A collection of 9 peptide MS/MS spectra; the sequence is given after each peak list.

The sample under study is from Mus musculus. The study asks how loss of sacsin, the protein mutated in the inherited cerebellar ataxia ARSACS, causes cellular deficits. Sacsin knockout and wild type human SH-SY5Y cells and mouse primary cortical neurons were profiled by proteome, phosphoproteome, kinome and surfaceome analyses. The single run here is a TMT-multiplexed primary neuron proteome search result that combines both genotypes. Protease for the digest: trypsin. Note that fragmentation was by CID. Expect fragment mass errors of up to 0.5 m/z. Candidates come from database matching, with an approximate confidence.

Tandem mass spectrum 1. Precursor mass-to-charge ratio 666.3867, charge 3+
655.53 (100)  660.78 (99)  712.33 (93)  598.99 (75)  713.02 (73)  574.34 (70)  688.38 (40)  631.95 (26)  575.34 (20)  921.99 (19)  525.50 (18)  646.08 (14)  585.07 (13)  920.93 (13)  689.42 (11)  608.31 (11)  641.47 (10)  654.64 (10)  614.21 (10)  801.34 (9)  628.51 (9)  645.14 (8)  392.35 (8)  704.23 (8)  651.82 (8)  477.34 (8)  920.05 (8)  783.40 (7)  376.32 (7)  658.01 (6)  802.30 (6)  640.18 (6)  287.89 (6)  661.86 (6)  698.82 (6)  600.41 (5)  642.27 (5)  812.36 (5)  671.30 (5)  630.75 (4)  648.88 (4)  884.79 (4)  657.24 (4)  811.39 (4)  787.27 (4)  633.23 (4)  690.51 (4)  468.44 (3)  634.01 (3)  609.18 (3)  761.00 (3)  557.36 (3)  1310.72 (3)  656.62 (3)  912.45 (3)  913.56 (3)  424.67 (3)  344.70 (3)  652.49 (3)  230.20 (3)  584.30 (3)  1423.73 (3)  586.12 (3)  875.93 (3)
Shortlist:
* (+229.16)-K(+229.16)C(+57.02)TSNFLNPTK(+229.16) - 99%
Calculated mass: 1996.1384 Da; Source protein: Sortilin (Sort1, Q6PHU5); Measured neutral mass: 1996.138 Da
Fragment annotation: y1 (376.32), y2 (477.34), y3 (574.34), y3^2 (287.89), y4 (688.38), y4^2 (344.70), y5 (801.34), b4^2 (468.44), b5^2 (525.50), b6^2 (598.99), b7^2 (655.53), b8 (1423.73), b8^2 (712.33), b9^2 (761.00), b10^2 (811.39), y3-NH3 (557.36), y4-NH3 (671.30), y5-H2O^2 (392.35), parent-H2O^3 (660.78), y4 isotope (689.42)

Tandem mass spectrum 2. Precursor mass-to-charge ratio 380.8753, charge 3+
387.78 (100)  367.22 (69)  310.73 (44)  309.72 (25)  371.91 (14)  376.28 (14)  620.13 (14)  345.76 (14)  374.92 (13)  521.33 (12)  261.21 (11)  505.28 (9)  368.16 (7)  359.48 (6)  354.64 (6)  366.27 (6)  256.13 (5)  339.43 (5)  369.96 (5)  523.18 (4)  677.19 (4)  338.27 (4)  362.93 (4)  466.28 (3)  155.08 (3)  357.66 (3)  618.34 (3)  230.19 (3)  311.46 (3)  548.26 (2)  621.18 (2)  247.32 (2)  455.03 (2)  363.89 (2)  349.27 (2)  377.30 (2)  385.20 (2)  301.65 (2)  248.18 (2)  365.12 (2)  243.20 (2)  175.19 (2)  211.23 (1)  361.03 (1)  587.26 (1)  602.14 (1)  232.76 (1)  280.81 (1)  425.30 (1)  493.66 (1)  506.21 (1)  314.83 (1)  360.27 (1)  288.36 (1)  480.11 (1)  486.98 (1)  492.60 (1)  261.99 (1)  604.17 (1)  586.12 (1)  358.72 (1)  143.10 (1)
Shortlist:
* (+229.16)-HPGPGSFGR - 99%
Calculated mass: 1139.6039 Da; Source protein: Ephrin-B3 (Efnb3, O35393); Measured neutral mass: 1139.604 Da
Fragment annotation: y4 (466.28), y5 (523.18), y6 (620.13), y6^2 (310.73), y7 (677.19), y8^2 (387.78), b1 (367.22), b3 (521.33), b3^2 (261.21), b4 (618.34), b4^2 (309.72), b5^2 (338.27), y5-H2O (505.28), parent-H2O^3 (374.92), b1 isotope (368.16), y5-H2O isotope (506.21), y6 isotope (621.18)

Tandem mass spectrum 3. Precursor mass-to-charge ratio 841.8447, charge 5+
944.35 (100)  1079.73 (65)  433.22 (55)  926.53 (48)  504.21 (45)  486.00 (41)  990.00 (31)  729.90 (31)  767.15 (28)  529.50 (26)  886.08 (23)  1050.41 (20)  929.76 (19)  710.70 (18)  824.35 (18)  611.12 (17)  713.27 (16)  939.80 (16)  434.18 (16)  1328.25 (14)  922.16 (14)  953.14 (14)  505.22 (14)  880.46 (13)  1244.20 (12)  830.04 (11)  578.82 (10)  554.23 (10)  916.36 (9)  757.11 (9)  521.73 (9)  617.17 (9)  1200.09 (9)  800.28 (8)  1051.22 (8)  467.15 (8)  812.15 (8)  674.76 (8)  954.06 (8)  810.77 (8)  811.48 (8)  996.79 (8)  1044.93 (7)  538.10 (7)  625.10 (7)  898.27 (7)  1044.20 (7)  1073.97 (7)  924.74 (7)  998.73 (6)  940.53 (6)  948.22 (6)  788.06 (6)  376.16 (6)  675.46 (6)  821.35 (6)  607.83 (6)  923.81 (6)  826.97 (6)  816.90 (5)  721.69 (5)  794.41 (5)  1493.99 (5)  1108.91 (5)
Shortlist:
* (+229.16)-ASLLVSNQNGNMYTSSVYGSLASVLAQYSPQQLAGK(+229.16) - 90%
Calculated mass: 4204.1880 Da; Source protein: Hydroxymethylglutaryl-CoA synthase, cytoplasmic (Hmgcs1, Q8JZK9); Measured neutral mass: 4204.187 Da
Fragment annotation: y1 (376.16), y2 (433.22), y3 (504.21), y4 (617.17), y7^2 (486.00), y8^2 (529.50), y9^2 (611.12), y10^2 (674.76), y11^2 (710.70), y12^2 (767.15), b5 (713.27), b6 (800.28), b8^2 (521.73), b9^2 (578.82), b12^2 (729.90), b18^2 (1079.73), b22^2 (1244.20), b24-H2O^2 (1328.25), y2 isotope (434.18), y3 isotope (505.22)

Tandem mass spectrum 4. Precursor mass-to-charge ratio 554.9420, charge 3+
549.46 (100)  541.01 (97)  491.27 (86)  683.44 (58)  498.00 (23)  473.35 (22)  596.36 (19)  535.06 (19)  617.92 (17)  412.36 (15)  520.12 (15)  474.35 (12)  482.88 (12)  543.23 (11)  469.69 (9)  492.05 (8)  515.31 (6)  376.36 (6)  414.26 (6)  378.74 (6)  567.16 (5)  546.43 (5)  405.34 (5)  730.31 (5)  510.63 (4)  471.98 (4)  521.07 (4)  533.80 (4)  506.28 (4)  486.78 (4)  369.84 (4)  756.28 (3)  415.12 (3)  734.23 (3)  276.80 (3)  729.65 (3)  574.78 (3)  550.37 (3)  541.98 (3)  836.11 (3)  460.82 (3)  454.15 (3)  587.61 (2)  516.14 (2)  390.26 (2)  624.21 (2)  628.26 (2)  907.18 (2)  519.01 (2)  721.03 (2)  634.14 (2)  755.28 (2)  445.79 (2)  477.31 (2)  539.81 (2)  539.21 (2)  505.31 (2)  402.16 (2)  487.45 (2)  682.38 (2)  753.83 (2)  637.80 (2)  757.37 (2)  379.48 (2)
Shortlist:
* (+229.16)-LGDLQADSDESQR - 99%
Calculated mass: 1661.8059 Da; Source protein: Unconventional myosin-XVIIIa (Myo18a, Q9JMH9); Measured neutral mass: 1661.804 Da
Fragment annotation: y3 (390.26), y5 (634.14), y8^2 (454.15), y10^2 (574.78)

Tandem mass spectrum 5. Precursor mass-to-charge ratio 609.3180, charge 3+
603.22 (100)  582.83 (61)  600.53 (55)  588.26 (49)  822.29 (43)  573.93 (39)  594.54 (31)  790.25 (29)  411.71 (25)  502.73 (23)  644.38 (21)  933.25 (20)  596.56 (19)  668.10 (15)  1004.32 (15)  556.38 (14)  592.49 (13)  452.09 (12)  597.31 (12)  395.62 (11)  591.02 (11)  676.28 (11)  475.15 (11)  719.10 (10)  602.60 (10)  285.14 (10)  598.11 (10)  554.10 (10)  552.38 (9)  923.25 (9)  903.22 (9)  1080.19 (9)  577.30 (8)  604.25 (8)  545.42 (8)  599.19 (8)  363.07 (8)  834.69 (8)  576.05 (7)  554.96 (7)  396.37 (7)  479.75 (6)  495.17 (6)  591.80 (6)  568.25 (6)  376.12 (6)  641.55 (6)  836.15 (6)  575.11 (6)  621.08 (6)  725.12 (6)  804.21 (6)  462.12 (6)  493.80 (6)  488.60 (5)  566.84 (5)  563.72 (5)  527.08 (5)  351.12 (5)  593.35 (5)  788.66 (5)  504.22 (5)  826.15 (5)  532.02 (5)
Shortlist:
* (+229.16)-DSGTEALTPHIWNR - 99%
Calculated mass: 1824.9322 Da; Source protein: Protein PRRC2A (Prrc2a, Q7TSC1); Measured neutral mass: 1824.932 Da
Fragment annotation: y3 (475.15), y4 (588.26), y5 (725.12), y5^2 (363.07), y6 (822.29), y6^2 (411.71), y7 (923.25), y7^2 (462.12), y9^2 (554.10), b5 (719.10), b6 (790.25), b6^2 (395.62), b7 (903.22), b7^2 (452.09), b8 (1004.32), b8^2 (502.73), b11^2 (676.28), parent-H2O^3 (603.22)

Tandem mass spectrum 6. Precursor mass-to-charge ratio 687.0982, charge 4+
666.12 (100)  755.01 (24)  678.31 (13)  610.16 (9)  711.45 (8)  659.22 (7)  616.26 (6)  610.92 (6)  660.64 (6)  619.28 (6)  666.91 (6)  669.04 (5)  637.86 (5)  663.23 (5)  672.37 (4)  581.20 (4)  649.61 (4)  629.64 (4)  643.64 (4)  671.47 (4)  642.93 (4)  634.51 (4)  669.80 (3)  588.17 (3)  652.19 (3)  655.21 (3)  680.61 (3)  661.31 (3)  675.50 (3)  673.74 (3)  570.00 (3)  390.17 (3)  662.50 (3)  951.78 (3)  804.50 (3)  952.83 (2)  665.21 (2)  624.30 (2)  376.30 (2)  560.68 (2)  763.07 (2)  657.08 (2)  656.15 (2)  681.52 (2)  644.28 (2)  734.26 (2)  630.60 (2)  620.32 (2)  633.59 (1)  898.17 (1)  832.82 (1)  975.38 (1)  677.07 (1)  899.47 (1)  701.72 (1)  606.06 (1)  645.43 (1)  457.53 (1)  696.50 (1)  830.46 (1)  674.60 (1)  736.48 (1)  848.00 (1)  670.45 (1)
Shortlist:
* (+229.16)-SFC(+57.02)PGGTDSVSPPPSIITQENLGR - 90%
Calculated mass: 2744.3642 Da; Source protein: (E3-independent) E2 ubiquitin-conjugating enzyme UBE2O (Ube2o, Q6ZPJ3); Measured neutral mass: 2744.364 Da
Fragment annotation: y5 (588.17), y14^2 (755.01), y15^2 (804.50), b3 (624.30)

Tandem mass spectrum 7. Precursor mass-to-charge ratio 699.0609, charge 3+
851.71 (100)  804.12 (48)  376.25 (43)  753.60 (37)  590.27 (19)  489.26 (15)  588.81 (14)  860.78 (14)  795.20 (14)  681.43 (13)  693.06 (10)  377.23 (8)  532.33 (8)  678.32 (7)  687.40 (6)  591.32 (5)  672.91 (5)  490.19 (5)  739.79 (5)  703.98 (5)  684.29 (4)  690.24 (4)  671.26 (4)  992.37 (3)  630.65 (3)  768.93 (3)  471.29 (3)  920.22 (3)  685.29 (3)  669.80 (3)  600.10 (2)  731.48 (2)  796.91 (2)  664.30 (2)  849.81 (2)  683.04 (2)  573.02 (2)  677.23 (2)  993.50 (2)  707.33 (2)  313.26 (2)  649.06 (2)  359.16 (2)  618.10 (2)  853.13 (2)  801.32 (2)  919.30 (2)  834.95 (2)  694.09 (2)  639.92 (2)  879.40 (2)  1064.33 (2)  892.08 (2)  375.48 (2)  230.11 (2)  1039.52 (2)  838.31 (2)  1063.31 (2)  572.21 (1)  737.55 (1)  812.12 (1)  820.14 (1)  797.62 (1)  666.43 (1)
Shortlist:
* (+229.16)-GSGYLGDIAIDDVTLK(+229.16) - 99%
Calculated mass: 2094.1614 Da; Source protein: MAM domain-containing glycosylphosphatidylinositol anchor protein 1 (Mdga1, Q0PMG2); Measured neutral mass: 2094.161 Da
Fragment annotation: y1 (376.25), y2 (489.26), y3 (590.27), b8 (992.37), b9^2 (532.33), b10^2 (588.81), b12^2 (703.98), b13^2 (753.60), b14^2 (804.12), b15^2 (860.78), y2-H2O (471.29), y4-H2O (671.26), b15-H2O^2 (851.71), b14-H2O^2 or b14-NH3^2 (795.20), parent-H2O^3 (693.06), y1 isotope (377.23), y2 isotope (490.19), y3 isotope (591.32), b8 isotope (993.50)

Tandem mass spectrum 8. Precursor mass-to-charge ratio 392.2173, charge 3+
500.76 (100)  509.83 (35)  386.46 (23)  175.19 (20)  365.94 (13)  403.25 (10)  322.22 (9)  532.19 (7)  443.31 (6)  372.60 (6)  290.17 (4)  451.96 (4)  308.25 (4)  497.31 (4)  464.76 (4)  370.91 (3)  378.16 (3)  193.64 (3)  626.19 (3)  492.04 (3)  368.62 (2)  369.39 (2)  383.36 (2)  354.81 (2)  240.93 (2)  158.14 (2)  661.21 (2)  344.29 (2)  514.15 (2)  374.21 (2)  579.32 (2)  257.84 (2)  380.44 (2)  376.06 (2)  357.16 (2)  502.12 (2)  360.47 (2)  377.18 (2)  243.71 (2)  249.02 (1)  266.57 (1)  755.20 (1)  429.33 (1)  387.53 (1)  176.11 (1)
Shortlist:
* (+229.16)-RQEELDR - 99%
Calculated mass: 1173.6305 Da; Source protein: Structural maintenance of chromosomes protein 3 (Smc3, Q9CW03); Measured neutral mass: 1173.630 Da
Fragment annotation: y1 (175.19), y2 (290.17), y3 (403.25), y4 (532.19), y5 (661.21), b5^2 (443.31), b6^2 (500.76), y1-NH3 (158.14), b2-NH3 (497.31), b3^2 or y5-H2O^2 (322.22)

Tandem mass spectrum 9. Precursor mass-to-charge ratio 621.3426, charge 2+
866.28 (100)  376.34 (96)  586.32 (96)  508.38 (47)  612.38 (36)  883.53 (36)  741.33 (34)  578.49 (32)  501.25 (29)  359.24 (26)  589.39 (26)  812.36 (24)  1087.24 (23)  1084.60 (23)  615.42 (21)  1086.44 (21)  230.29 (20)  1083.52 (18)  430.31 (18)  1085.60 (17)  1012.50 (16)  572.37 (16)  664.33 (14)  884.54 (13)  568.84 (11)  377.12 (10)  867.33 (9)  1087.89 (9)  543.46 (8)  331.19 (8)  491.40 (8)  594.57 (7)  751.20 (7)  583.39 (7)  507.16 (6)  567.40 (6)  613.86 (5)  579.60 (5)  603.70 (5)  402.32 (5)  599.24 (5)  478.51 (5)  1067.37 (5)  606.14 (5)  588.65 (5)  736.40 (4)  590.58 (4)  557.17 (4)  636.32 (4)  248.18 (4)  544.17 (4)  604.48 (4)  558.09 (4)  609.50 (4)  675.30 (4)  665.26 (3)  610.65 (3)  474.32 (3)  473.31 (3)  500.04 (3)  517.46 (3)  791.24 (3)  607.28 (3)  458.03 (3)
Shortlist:
* (+229.16)-EAAYSDK(+229.16) - 99%
Calculated mass: 1240.6705 Da; Source protein: Ephrin type-B receptor 1 (Ephb1, Q8CBF3); Measured neutral mass: 1240.671 Da
Fragment annotation: y1 (376.34), y2 (491.40), y3 (578.49), y4 (741.33), y5 (812.36), y6 (883.53), b1 (359.24), b2 (430.31), b3 (501.25), b4 (664.33), b5 (751.20), b6 (866.28), y2-NH3 (474.32), a1 (331.19), a2 (402.32), a4 (636.32), parent-H2O^2 (612.38), y3 isotope (579.60), b4 isotope (665.26), b6 isotope (867.33), y6 isotope (884.54)